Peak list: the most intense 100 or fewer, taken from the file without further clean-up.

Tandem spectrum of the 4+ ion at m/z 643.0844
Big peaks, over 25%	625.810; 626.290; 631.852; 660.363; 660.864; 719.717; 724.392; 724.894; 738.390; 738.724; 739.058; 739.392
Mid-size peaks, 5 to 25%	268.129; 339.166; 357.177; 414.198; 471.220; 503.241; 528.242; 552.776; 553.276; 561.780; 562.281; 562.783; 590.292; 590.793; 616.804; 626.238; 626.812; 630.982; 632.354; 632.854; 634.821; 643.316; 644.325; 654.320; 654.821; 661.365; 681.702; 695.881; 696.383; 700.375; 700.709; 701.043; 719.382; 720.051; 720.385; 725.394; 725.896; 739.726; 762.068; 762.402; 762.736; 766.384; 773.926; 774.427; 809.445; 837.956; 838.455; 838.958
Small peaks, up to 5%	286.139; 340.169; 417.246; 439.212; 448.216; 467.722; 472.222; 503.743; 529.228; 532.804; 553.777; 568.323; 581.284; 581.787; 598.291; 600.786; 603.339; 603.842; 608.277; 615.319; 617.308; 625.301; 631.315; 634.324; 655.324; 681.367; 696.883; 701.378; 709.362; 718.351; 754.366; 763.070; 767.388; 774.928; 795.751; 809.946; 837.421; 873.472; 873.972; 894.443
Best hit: [+42.0106]-AATAGGGPGAAAGAVGAGGAAAASGLAVYRR, probability 0.99
Molecular formula: C108H177N37O36 | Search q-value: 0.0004 | Neutral mass: 2568.308 Da | Stretches of unproven order: A1-A2, P8-A11, A20-R31
Fragment ions: [(603.339, "y12(2+)"), (631.852, "y13(2+)"), (660.363, "y14(2+)"), (695.881, "y15(2+)"), (724.392, "y16(2+)"), (773.926, "y17(2+)"), (809.445, "y18(2+)"), (837.956, "y19(2+)"), (873.472, "y20(2+)"), (681.367, "y24(3+)"), (700.375, "y25(3+)"), (719.382, "y26(3+)"), (738.390, "y27(3+)"), (762.068, "y28(3+)"), (795.751, "y29(3+)"), (286.139, "b3"), (357.177, "b4"), (414.198, "b5"), (471.220, "b6"), (528.242, "b7"), (268.129, "b3-H2O"), (339.166, "b4-H2O"), (340.169, "b4-H2O iso1"), (472.222, "b6 iso1"), (603.842, "y12(2+) iso1"), (632.354, "y13(2+) iso1"), (632.854, "y13(2+) iso2"), (660.864, "y14(2+) iso1"), (661.365, "y14(2+) iso2"), (681.702, "y24(3+) iso1"), (696.383, "y15(2+) iso1"), (696.883, "y15(2+) iso2"), (700.709, "y25(3+) iso1"), (701.043, "y25(3+) iso2"), (701.378, "y25(3+) iso3"), (719.717, "y26(3+) iso1"), (720.051, "y26(3+) iso2"), (720.385, "y26(3+) iso3"), (724.894, "y16(2+) iso1"), (725.394, "y16(2+) iso2"), (725.896, "y16(2+) iso3"), (738.724, "y27(3+) iso1"), (739.058, "y27(3+) iso2"), (739.392, "y27(3+) iso3"), (762.402, "y28(3+) iso1"), (762.736, "y28(3+) iso2"), (763.070, "y28(3+) iso3"), (774.427, "y17(2+) iso1"), (774.928, "y17(2+) iso2"), (809.946, "y18(2+) iso1"), (838.455, "y19(2+) iso1"), (838.958, "y19(2+) iso2"), (873.972, "y20(2+) iso1")]

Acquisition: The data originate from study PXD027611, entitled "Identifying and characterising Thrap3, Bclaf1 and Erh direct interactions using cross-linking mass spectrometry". Species of origin: Mus musculus. Experimental condition: strain: mouse embryonic stem cells; material: nuclear extract; treatment: DSSO cross-linking; extract: anti-ARID1A immunoprecipitation, high-pH reversed-phase fractionated. Proteins were subjected to digestion with trypsin. Note that the data were acquired on Orbitrap Fusion Lumos with CID fragmentation.